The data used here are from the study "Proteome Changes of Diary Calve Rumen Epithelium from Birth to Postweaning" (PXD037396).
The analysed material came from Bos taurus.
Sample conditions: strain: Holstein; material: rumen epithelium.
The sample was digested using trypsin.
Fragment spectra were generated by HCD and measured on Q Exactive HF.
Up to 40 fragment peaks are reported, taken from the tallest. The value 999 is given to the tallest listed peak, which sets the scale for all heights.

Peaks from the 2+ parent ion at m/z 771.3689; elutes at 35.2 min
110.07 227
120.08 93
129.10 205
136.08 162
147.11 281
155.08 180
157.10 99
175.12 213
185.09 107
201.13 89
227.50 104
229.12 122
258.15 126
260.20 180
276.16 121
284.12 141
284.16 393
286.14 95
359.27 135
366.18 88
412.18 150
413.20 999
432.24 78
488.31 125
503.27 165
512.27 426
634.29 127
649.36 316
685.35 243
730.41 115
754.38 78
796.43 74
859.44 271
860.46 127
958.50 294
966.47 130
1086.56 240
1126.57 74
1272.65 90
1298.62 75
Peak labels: 175.12 (y1) | 432.24 (y3) | 503.27 (y4) | 730.41 (y6) | 859.44 (y7) | 958.50 (y8) | 1086.56 (y9) | 1272.65 (y11) | 685.35 (y12++) | 284.12 (internal PGE) | 412.18 (internal PGEQ)
Sequence: GDPGEQVEQVAWAR
Posterior probability: 99%
Modifications: none; Monoisotopic mass: 1540.7270 Da; Error: -2.4 ppm; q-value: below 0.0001; Source protein: Nectin-4 (NECTIN4, A0AAA9SRB3); Location: 123-136; Protein's organism: Bos taurus; Precursor neutral mass: 1540.723 Da; Order not fixed by the main ion series: G1-D2, G4-E5, Q9-V10, W12-A13